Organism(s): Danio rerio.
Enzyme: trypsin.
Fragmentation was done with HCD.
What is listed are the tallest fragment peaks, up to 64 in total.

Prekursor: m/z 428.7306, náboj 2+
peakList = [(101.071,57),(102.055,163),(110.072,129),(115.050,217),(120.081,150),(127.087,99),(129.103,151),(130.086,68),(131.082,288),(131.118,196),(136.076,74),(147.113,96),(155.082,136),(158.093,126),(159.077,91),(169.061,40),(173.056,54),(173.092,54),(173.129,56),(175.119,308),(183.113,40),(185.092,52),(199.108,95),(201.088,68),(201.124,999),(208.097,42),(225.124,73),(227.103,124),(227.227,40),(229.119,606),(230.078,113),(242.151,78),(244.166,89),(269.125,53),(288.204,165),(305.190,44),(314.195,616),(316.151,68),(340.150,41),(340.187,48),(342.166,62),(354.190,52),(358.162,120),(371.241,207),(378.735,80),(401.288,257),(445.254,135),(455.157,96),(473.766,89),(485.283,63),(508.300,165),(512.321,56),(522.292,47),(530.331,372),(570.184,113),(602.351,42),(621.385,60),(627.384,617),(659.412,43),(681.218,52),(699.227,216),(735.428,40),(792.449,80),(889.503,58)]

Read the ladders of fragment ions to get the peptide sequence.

For precursor m/z 428.7306 and charge 2+: neutral mass 855.447 Da.

Series: y; read from: C-terminus; start: water plus a proton (19.018):
y1 175.119: +156.101 = R
y2 288.204: +113.085 = L/I
y3 401.288: +113.084 = L/I
y4 530.331: +129.043 = E
y5 627.384: +97.053 = P
Taking the last y ion from MH+ leaves 229.07 = a gap, perhaps D + N

Series: b; read from: N-terminus; start: a proton (1.007):
b? 115.050: +114.043 = a gap consistent with N, or G + G
b? 230.078: +115.028 = D

The steps fix <114.043>DPELLR, where a mass stands for residues that they leave open. L stands for leucine or isoleucine, which have the same mass.

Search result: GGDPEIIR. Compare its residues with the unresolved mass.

Gap 114.043 -> GG (114.043)
The whole peptide comes to 855.445 Da, against 855.447 measured.

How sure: confident
Annotation: 102.055 immonium E | 115.050 b2 | 158.093 y1-NH3 | 175.119 y1 | 230.078 b3 | 288.204 y2 | 305.190 y5-H2O^2 | 314.195 y5^2 | 340.187 int. PEI | 401.288 y3 | 512.321 y4-H2O | 530.331 y4 | 627.384 y5